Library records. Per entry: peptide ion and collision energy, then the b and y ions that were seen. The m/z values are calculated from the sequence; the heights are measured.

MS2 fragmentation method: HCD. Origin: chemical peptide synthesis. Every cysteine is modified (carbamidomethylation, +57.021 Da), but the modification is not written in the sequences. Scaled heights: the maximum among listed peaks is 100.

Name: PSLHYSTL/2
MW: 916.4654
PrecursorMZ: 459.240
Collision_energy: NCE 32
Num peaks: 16
132.102 63 y1+
185.092 12 b2+
218.121 17 b4++
233.150 59 y2+
298.176 4 b3+
299.653 33 b5++
343.169 48 b6++
393.693 8 b7++
435.235 100 b4+
483.245 5 y4+
598.298 32 b5+
620.304 11 y5+
685.330 21 b6+
733.388 6 y6+
786.378 9 b7+
820.420 22 y7+

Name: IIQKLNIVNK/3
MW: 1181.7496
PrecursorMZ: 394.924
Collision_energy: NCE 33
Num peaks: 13
147.113 67 y1+
227.175 10 b2+
261.156 100 y2+
360.224 48 y3+
414.769 13 y7++
473.308 25 y4+
478.798 5 y8++
483.329 9 b4+
535.340 10 y9++
587.351 37 y5+
700.435 58 y6+
710.456 11 b6+
828.530 52 y7+

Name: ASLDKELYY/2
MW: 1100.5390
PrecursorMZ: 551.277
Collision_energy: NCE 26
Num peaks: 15
159.076 17 b2+
182.081 100 y1+
345.145 31 y2+
387.187 4 b4+
460.740 2 b8++
472.242 9 y7++
515.282 3 b5+
515.758 2 y8++
644.325 15 b6+
715.366 7 y5+
757.409 60 b7+
830.393 30 y6+
920.472 73 b8+
943.477 29 y7+
1030.509 8 y8+

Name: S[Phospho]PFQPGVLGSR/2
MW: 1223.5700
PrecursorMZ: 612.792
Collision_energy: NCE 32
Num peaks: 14
175.119 3 y1+
265.058 2 b2+
319.172 6 y3+
343.203 3 y7++
407.233 1 y8++
412.127 12 b3+
432.257 9 y4+
529.293 1 y10++
531.325 1 y5+
540.185 3 b4+
588.346 6 y6+
685.399 100 y7+
813.458 64 y8+
960.526 6 y9+

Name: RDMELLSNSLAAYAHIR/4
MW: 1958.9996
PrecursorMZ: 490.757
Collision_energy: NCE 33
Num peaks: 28
175.119 14 y1+
213.135 3 y3++
248.653 2 y4++
272.135 3 b2+
288.203 8 y2+
330.185 9 y5++
365.703 9 y6++
401.222 24 y7++
403.176 13 b3+
423.213 3 b7++
425.262 16 y3+
457.764 8 y8++
496.299 28 y4+
501.280 9 y9++
523.750 1 b9++
532.218 92 b4+
558.301 5 y10++
601.817 12 y11++
645.302 100 b5+
658.359 3 y12++
659.362 36 y5+
730.399 60 y6+
758.387 20 b6+
801.437 65 y7+
845.419 4 b7+
914.521 11 y8+
959.461 2 b8+
1001.553 7 y9+

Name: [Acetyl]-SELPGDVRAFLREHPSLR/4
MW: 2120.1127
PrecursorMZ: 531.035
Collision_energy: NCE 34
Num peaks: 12
130.050 8 b1+
175.119 3 y1+
259.092 4 b2+
472.288 2 y4+
494.288 34 y12+++
532.630 1 y13+++
551.638 5 y14+++
583.988 100 y15+++
609.347 1 y5+
613.344 1 y10++
621.683 17 y16+++
664.697 9 y17+++

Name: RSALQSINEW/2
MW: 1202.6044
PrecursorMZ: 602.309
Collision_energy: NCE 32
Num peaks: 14
205.097 62 y1+
244.140 3 b2+
278.664 6 b5++
315.178 13 b3+
322.180 6 b6++
334.140 7 y2+
428.262 31 b4+
448.183 7 y3+
500.265 28 b9++
556.320 74 b5+
643.352 74 b6+
756.436 84 b7+
870.479 92 b8+
999.522 100 b9+

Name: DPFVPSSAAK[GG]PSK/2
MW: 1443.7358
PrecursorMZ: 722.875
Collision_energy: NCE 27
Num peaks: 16
213.087 4 b2+
331.198 5 y3+
360.155 56 b3+
459.224 28 b4+
493.767 10 y9++
543.301 2 y10++
573.336 2 y4+
644.373 1 y5+
665.362 3 y12++
715.410 1 y6+
802.442 2 y7+
889.474 3 y8+
986.527 100 y9+
1085.595 5 y10+
1114.553 2 b10+
1232.663 2 y11+

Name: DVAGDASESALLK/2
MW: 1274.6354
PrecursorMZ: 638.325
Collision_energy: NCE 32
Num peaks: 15
147.113 18 y1+
215.103 100 b2+
260.197 12 y2+
286.140 20 b3+
343.161 4 b4+
373.281 8 y3+
444.318 6 y4+
458.188 4 b5+
531.350 16 y5+
660.393 14 y6+
747.425 37 y7+
818.462 29 y8+
933.489 18 y9+
990.510 55 y10+
1061.547 61 y11+